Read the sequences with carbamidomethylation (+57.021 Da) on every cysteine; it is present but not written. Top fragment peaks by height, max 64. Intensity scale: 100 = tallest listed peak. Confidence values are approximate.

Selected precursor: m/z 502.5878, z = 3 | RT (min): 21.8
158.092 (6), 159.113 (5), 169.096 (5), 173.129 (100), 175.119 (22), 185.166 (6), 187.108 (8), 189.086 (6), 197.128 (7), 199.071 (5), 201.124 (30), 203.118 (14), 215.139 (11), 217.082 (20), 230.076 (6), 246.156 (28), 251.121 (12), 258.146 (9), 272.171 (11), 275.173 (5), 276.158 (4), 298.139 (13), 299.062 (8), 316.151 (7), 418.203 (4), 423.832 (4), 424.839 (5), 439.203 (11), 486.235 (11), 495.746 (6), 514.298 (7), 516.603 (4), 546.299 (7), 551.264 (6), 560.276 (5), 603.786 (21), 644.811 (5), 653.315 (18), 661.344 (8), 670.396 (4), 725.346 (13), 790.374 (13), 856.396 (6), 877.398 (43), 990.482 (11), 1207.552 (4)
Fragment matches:
m/z 175.119: y1+
m/z 418.203: y3+
m/z 546.299: y4+
m/z 790.374: y6+
m/z 877.398: y7+
m/z 439.203: y7++
m/z 990.482: y8+
m/z 495.746: y8++
m/z 603.786: y10++
m/z 653.315: y11++
m/z 201.124: b2+
m/z 158.092: y1-NH3+
m/z 551.264: y9-H2O++
m/z 644.811: y11-NH3++
m/z 173.129: a2+
m/z 159.113: VS-CO internal
m/z 169.096: VS-H2O internal
m/z 187.108: VS internal
m/z 189.086: SE-CO internal
m/z 199.071: SE-H2O internal
m/z 217.082: SE internal
m/z 298.139: VSE-H2O internal
m/z 316.151: VSE internal
Peptide: SIVSEISEDKNER [0.99]
Elemental formula: C61H104N18O26 | Theoretical neutral mass: 1504.7369 Da | Peptide ends: one end was not made by the enzyme | Stretches of unproven order: S1-I2, S4-E5, E8-D9, N11-E12

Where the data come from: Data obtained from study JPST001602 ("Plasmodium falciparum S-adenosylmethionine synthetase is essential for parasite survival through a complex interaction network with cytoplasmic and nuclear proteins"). Recorded for this sample: organism: Plasmodium falciparum; strain: NF54; extract: streptavidin pull-down of biotinylated proteins; method: nanoLC-MS/MS Orbitrap Exploris 480 DDA positive mode. The peptides come from proteins digested with trypsin. Precursors were fragmented using HCD.